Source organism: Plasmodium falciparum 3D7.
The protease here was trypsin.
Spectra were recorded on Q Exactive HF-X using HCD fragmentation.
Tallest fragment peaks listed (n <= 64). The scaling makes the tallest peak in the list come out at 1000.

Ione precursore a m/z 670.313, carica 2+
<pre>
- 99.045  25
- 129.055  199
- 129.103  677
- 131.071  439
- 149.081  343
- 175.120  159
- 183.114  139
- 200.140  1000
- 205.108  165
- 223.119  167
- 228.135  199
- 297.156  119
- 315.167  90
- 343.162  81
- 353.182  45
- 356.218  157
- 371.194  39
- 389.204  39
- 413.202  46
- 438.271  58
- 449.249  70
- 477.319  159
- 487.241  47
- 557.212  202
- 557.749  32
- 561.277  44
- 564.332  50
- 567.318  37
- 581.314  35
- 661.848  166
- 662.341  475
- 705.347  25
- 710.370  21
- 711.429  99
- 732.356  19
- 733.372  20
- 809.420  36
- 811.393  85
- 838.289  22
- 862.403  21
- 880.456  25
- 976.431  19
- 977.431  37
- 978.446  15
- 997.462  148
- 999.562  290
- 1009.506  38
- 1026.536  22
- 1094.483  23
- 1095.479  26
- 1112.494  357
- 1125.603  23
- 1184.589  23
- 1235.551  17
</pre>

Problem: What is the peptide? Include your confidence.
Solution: NIDWEDEYKK, probability 0.99

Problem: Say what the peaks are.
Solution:
mz,ion
129.103,y1-H2O+
200.140,a2+
228.135,b2+
315.167,a3+
343.162,b3+
438.271,y3+
567.318,y4+
811.393,y6+
997.462,y7+
1094.483,y8-H2O+
1095.479,y8-H2O+ isotope
1112.494,y8+

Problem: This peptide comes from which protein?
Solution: Inner membrane complex protein 1c, putative (PF3D7_1003600, Q8IK01), residues 159 to 168.

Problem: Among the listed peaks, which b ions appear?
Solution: b2 and b3.